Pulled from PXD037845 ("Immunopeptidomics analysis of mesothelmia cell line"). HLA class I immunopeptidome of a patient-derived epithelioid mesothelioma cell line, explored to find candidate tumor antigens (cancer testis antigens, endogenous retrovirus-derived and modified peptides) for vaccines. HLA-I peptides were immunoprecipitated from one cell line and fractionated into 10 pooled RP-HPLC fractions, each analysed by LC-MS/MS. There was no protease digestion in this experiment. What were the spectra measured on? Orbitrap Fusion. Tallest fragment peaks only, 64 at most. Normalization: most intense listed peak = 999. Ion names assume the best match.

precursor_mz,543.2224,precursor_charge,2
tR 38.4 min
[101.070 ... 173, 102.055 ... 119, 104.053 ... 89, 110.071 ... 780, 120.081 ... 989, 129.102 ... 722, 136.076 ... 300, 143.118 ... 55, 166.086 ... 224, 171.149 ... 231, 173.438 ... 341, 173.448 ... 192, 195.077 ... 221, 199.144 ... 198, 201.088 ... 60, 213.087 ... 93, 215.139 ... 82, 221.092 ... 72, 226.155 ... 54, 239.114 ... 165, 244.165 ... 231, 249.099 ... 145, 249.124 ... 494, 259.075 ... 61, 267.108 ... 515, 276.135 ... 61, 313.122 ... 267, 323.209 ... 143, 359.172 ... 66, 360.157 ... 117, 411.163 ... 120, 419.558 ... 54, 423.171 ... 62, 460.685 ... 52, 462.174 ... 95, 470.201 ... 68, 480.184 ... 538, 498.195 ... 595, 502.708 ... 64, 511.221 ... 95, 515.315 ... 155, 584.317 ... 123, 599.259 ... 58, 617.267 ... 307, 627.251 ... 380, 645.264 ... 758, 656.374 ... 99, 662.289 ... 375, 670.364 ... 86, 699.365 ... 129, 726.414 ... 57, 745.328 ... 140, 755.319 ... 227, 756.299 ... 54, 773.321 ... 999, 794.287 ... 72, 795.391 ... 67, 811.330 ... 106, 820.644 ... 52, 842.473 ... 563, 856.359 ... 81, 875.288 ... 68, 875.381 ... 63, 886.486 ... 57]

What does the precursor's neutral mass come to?
1084.430 Da = 2 × (m/z − 1.00728).

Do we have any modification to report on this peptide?
Yes, it bears oxidation on M8.

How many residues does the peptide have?
The peptide is 9 residues long.

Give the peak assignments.
166.086: y1 +F; 313.122: y2 +M[Oxidation]; 267.108: b2 +HE; 411.163: b4 +GS; 498.195: b5 +S; 645.264: b6 +F; 773.321: b7 +Q; 460.685: b8 2+ +M[Oxidation]; 249.124: y2-CH4SO; 423.171: y3-H2O; 249.099: b2-H2O; 480.184: b5-H2O; 627.251: b6-H2O; 755.319: b7-H2O; 756.299: b7-NH3; 856.359: b8-CH4SO; 239.114: a2; 470.201: a5; 617.267: a6; 745.328: a7; 511.221: parent-CH4SO 2+; 276.135: int(FQ); 101.070: imm. Q; 102.055: imm. E; 104.053: imm. M; 110.071: imm. H; 120.081: imm. F

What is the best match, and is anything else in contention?
HEGSSFQM[Oxidation]F (firm, 99%)

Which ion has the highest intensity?
m/z 773.321 is due to b7, that is, the first 7 residues (HEGSSFQ), charge 1+.

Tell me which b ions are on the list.
b2, b4, b5, b6, b7 and b8.

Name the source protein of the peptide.
Melanotransferrin (MELTF, P08582), residues 305 to 313.